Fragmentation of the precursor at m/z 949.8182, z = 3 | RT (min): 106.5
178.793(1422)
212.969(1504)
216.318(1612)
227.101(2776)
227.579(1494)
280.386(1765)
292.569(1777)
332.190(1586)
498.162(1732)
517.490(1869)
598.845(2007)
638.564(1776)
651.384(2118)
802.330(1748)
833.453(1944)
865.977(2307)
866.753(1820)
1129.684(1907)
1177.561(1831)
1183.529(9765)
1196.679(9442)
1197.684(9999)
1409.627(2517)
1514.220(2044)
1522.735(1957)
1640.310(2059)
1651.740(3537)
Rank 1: (+57.02)-ILFHGEGDQEPELEPGDVIIVLDQK
Confidence in the match: 15%
Next best: ILFH(+57.02)GEGDQEPELEPGDVIIVLDQK (10%)
These differ only in where the modification sits.
Peaks accounted for (top candidate): 1196.679 [y11], 598.845 [y11++], 1183.529 [b10], 1409.627 [b12], 1651.740 [b14], 1197.684 [y11 isotope]

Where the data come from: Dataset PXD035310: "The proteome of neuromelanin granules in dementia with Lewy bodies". In terms of species, the sample is from Homo sapiens. enzyme=trypsin. Peptides were fragmented with HCD and the spectra were recorded on Orbitrap Fusion Lumos.